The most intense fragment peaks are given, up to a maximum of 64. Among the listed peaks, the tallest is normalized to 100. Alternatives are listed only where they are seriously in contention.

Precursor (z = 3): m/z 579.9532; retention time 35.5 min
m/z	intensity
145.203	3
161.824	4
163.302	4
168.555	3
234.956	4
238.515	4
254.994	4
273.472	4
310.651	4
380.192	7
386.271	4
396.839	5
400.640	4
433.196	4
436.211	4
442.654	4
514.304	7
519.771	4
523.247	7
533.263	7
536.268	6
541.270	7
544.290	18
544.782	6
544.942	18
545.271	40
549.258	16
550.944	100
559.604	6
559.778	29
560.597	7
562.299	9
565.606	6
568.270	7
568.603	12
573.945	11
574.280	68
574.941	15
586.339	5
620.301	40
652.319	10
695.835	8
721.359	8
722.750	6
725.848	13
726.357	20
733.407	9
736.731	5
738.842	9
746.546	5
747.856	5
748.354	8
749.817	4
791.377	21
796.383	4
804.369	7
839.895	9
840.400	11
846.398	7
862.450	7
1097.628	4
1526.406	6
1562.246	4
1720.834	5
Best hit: RMFGGPGTASRPSSSRS (99%)
Molecular formula: C70H116N26O24S
Monoisotopic mass: 1736.8376 Da
Mass error: +0.1 ppm
Share of listed intensity explained: 38%
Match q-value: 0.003
Source protein: Vimentin (VIM, P08670)
Organism: Homo sapiens
Measured neutral mass: 1736.838 Da
Peak labels: 310.651 y6++, 380.192 y7-NH3++, 436.211 y4, 523.247 y5, 549.258 b5, 559.778 b11++, 573.945 p-H2O+++, 574.280 p-NH3+++, 620.301 y6, 652.319 y14++, 725.848 y15++, 726.357 y15++ isotope, 738.842 b15++, 791.377 y16++, 804.369 b8, 846.398 y8-NH3

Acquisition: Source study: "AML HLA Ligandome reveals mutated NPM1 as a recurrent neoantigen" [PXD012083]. Organism of origin: Homo sapiens. Sample details: material: peripheral blood mononuclear cells; clinical group: acute myeloid leukemia; extract: HLA-bound peptides (immunoprecipitation). The spectra come from peptides that were not subjected to protease digestion. Note that fragmentation was by CID.